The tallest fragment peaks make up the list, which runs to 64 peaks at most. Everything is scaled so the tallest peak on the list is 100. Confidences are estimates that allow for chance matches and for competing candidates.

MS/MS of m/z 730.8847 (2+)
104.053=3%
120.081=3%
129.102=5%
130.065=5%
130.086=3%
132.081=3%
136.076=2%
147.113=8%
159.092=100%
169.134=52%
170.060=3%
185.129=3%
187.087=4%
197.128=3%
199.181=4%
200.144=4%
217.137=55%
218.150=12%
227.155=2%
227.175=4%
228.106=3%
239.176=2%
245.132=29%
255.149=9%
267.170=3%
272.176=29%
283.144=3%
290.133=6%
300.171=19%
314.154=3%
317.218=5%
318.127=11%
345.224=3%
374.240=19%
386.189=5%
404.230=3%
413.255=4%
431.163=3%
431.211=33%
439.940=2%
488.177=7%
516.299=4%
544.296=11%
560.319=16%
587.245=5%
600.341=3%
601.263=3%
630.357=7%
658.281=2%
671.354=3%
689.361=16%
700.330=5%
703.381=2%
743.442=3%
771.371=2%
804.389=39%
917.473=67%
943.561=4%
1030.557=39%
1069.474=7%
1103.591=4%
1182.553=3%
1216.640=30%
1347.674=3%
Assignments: 147.113 y1 +K | 218.150 y2 +A | 317.218 y3 +V | 374.240 y4 +G | 560.319 y5 +W | 689.361 y6 +E | 804.389 y7 +D | 917.473 y8 +I | 1030.557 y9 +L | 1216.640 y10 +W | 1347.674 y11 +M | 245.132 b2 +LM | 431.211 b3 +W | 544.296 b4 +L | 129.102 y1-18 | 130.086 y1-17 | 671.354 y6-18 | 217.137 a2 | 516.299 a4 | 199.181 internal-LI-28 | 227.175 internal-LI | 272.176 internal-WL-28 | 290.133 internal-MW-28 | 300.171 internal-WL | 318.127 internal-MW | 413.255 internal-WLI | 488.177 internal-DEWG | 104.053 Imm-M | 159.092 Imm-W
Peptide matches: {"LMWLIDEWGVAK": "99%"}
PTMs: none | Molecular formula: C70H105N15O17S | Theoretical neutral mass: 1459.7534 Da | Share of listed intensity explained: 77% | Backbone bonds with an ion: 11 of 11 | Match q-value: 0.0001 | Organism: Synechocystis sp. | Neutral mass: 1459.755 Da | Residues the ladder does not order: none

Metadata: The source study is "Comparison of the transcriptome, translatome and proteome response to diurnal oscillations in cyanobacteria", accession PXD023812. Species sampled: Synechocystis sp. PCC 6803 substr. GT-I. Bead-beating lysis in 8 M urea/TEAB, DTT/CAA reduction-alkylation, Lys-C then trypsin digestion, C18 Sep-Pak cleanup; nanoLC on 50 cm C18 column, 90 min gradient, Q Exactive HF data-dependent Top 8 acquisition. Sample details: strain: PCC 6803 substrain GT-I; material: cells; medium: BG-11; setting: turbidostat photobioreactor, artificial day-night light regime, 7% CO2. The protease here was trypsin. Which instrument and fragmentation? Q Exactive HF and HCD.